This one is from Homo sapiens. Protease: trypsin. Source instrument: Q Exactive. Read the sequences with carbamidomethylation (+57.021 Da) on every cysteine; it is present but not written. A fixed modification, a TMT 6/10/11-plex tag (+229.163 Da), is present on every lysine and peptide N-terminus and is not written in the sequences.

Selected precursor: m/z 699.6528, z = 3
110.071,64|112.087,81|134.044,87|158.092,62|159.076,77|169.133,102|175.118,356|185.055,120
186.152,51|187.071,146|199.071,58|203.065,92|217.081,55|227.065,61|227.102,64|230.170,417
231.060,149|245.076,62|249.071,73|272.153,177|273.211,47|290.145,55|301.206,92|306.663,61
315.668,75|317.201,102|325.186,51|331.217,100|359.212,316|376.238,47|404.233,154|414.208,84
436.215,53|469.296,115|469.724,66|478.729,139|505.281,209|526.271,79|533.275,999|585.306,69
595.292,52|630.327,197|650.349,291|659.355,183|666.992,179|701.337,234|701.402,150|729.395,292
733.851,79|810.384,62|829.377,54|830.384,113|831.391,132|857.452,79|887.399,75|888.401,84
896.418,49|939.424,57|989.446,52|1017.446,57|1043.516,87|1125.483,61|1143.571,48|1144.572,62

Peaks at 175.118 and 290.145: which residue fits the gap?
Peak-to-peak difference 115.027; matches aspartate (D), residue mass 115.027.

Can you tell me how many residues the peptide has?
Its length is 16 residues.

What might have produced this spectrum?
SSEPVQADESQS(ph)PRDR
Conf.: confident

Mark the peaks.
imm. R-17 = 112.09, y1-17 = 158.09, int(AD-28) = 159.08, y1 = 175.12, int(AD) = 187.07, int(SE-18) = 199.07, int(SE) = 217.08, int(DE-18) = 227.07, int(EP) = 227.10, cleaved tag = 230.17, int(DE) = 245.08, y4^2 = 272.15, y2 = 290.15, y5-98^2 = 306.66, b1 = 317.20, int(PVQ) = 325.19, a2 = 376.24, b2 = 404.23, y7-98^2 = 414.21, y8-98^2 = 478.73, a3 = 505.28, y4-17 = 526.27, b3 = 533.28, b4 = 630.33, p-98^3 = 666.99, a5 = 701.40, b5 = 729.40, y13-98^2 = 733.85, b6 = 857.45, b8 = 1043.52

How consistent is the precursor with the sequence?
The expected m/z is 699.6531, making the error -0.4 ppm.